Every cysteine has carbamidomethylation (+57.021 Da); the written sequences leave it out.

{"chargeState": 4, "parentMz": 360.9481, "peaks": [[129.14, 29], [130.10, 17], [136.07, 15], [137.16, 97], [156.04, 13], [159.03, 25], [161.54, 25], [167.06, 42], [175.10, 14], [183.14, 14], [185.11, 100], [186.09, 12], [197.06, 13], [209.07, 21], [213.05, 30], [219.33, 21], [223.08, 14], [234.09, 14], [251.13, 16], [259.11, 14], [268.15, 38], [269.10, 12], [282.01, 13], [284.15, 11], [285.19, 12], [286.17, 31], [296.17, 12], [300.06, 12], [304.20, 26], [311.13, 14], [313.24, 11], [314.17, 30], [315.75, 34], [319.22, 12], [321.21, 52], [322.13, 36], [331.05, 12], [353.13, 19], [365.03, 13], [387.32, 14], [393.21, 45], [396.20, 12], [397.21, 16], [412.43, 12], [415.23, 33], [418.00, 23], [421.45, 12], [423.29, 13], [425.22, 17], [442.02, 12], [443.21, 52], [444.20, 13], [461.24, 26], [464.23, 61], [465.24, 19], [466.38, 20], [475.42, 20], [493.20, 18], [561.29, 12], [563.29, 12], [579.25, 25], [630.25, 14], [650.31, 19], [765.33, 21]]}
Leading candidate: R[Label:13C(6)15N(4)]FEK[Label:13C(6)15N(2)]PDSVAAHR[Label:13C(6)15N(4)]
Confidence in the match: 99%
Other candidates: none
Precursor mass error: +0.4 ppm | Cleavages seen: 10 of 11 | Organism: Homo sapiens | Neutral mass: 1439.763 Da | Order not shown by the fragments: R1-F2
Matched peaks: y1-H2O+ = 167.06; y1+ = 185.11; a2+ = 286.17; b2-H2O+ = 296.17; b2+ = 314.17; y2+ = 322.13; y3+ = 393.21; b6++ = 396.20; a3+ = 415.23; b3-H2O+ = 425.22; b3+ = 443.21; b3+ isotope = 444.20; y4+ = 464.23; y4+ isotope = 465.24; b4-H2O+ = 561.29; y5+ = 563.29; b4+ = 579.25; y6+ = 650.31; y7+ = 765.33

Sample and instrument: Derived from Homo sapiens. The instrument used was Orbitrap Fusion. Fragment masses are of low resolution, good to about 0.5 m/z.